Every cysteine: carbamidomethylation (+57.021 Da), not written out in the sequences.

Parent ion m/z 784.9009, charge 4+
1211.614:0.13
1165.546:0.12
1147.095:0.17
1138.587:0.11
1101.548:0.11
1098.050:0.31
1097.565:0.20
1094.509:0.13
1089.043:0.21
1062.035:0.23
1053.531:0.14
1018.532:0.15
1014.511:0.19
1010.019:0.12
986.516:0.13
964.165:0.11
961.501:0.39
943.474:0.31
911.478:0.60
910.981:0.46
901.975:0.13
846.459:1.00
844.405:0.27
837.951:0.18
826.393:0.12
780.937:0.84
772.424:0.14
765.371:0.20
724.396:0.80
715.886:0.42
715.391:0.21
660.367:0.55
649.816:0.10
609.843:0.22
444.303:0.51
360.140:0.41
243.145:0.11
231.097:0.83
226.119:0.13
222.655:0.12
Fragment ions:
y3: 444.303
y3++: 222.655
y10++: 609.843
y12++: 724.396
y13++: 780.937
y14++: 846.459
y15++: 910.981
y16++: 961.501
y17++: 1018.532
y18++: 1062.035
y19++: 1097.565
y20++: 1147.095
y21++: 1211.614
b2: 231.097
b3: 360.140
b7: 844.405
b8: 943.474
b9: 1014.511
b10: 1101.548
y12-H2O++: 715.391
y12-NH3++: 715.886
y13-NH3++: 772.424
y14-NH3++: 837.951
y15-H2O++: 901.975
y17-NH3++: 1010.019
y18-NH3++: 1053.531
y19-NH3++: 1089.043
y20-NH3++: 1138.587
b12-H2O++: 649.816
a9: 986.516
int(NK): 243.145
y15++ M+1: 911.478
Possible peptides:
* TEELNKEVASNTEMIQTSKTEITDLRR 0.98
Modified residues: none; Mass error: +0.9 ppm; Explained intensity: 86%; Cleavages seen: 14 of 26; Organism: Homo sapiens; Neutral mass: 3135.574 Da; Residues whose order the peaks leave open: T1-E2, L4-K6, Q16-T17, S18-D24, L25-R27

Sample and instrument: The analysed material came from Homo sapiens. Conditions of this sample: material: lung tissue; clinical group: lung squamous cell carcinoma tumor; method: label-free LC-MS/MS, Q Exactive, basic reversed-phase fractionation; fraction: bRPLC fraction 02. Enzymatic digestion was performed using trypsin. Fragmented by HCD.